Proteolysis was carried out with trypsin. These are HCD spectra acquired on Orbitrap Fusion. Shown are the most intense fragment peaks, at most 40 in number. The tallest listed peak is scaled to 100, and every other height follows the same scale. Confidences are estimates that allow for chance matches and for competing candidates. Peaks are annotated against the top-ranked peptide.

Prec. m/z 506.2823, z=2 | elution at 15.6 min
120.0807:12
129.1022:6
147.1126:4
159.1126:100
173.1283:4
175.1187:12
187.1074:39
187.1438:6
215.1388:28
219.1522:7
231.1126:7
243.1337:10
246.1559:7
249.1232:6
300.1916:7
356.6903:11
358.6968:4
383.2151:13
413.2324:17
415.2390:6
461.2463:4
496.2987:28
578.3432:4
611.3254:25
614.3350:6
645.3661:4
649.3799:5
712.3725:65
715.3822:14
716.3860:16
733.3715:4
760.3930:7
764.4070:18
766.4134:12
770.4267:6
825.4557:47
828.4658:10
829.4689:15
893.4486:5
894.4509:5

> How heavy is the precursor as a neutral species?
Result 1010.550 Da; calc: (m/z − 1.00728) × 2.

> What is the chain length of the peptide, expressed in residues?
Residue count: 9.

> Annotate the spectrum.
175.1187 [y1] | 246.1559 [y2] | 383.2151 [y3] | 496.2987 [y4] | 611.3254 [y5] | 712.3725 [y6] | 356.6903 [y6^2] | 825.4557 [y7] | 413.2324 [y7^2] | 187.1074 [b2] | 300.1916 [b3] | 766.4134 [b7] | 159.1126 [a2] | 187.1438 [int IT-CO] | 215.1388 [int IT]

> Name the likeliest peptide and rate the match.
SVITDIHAR (0.99)